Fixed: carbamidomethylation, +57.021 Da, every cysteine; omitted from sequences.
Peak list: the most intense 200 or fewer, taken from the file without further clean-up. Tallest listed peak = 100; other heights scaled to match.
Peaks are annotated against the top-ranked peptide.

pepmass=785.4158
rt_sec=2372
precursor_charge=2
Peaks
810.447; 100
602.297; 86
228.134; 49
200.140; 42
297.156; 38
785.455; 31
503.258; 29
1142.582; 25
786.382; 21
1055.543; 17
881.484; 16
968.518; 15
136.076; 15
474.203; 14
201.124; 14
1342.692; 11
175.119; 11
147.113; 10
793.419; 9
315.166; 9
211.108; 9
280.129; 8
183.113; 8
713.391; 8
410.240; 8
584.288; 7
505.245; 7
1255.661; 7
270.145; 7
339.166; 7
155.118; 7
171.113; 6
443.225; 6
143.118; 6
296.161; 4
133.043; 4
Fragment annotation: {"175.119": "y(1)", "183.113": "int LS-H2O", "200.140": "a(2)", "201.124": "int LS", "211.108": "b(2)-NH3", "228.134": "b(2)", "297.156": "b(3)-H2O", "315.166": "b(3)", "410.240": "b(4)-H2O", "503.258": "y(5)", "713.391": "y(7)", "793.419": "y(8)-NH3", "810.447": "y(8)", "881.484": "y(9)", "968.518": "y(10)", "1055.543": "y(11)", "1142.582": "y(12)", "1255.661": "y(13)", "1342.692": "y(14)"}
Top candidate: NLSLSSSAPPLPSSGR - 0.99
PTMs: none; Chemical formula: C66H112N20O24; Error: +0.8 ppm; Intensity explained: 63%; Backbone bonds with an ion: 10 of 15; Species: Equus caballus; Observed mass: 1568.817 Da; Order not shown by the fragments: N1-L2, P10-L11, P12-G15

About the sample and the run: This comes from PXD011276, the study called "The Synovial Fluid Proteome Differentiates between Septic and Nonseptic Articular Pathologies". Source species: Equus caballus. Sample details: material: synovial fluid; health: healthy; collection: post mortem, abattoir; extract: ProteoMiner low-abundance protein enrichment, on-bead tryptic digest. The protein sample was treated with trypsin for digestion. The instrument used was Q Exactive.